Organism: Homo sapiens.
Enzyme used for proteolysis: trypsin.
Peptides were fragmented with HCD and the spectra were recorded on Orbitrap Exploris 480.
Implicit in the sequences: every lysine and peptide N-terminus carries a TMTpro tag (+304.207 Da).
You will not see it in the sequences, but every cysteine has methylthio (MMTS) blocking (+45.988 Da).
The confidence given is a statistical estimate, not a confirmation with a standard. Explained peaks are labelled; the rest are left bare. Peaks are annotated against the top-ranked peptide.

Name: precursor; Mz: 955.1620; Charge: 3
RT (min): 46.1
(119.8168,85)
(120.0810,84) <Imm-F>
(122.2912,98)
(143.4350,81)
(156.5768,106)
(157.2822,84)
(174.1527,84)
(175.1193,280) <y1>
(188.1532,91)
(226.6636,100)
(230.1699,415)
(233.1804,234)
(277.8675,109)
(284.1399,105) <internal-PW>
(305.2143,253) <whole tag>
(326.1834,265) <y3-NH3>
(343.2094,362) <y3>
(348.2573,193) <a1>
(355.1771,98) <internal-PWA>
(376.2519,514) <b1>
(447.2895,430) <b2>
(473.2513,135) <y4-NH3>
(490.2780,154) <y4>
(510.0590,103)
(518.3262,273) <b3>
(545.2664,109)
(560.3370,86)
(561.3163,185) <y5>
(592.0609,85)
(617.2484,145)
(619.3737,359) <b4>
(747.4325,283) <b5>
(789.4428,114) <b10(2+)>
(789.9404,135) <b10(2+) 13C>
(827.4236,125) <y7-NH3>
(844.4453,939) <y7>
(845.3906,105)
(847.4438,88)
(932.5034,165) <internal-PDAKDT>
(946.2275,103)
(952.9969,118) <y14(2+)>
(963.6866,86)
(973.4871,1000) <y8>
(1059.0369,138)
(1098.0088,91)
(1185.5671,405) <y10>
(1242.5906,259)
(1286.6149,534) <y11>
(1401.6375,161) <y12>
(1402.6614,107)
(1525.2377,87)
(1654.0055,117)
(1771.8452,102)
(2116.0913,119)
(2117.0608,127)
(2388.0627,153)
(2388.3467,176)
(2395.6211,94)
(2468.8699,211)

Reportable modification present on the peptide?
No, none to report.

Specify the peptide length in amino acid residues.
Its length is 21 residues.

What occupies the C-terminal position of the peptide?
Arginine, symbol R.

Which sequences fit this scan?
AAATQPDAKDTPDEPWAFPAR - near certain, 99%

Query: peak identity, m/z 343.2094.
m/z 343.2094 is labelled y3, which refers to the last 3 residues (PAR), charge 1+.

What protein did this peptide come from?
Staphylococcal nuclease domain-containing protein 1 (SND1, Q7KZF4), residues 63 to 83.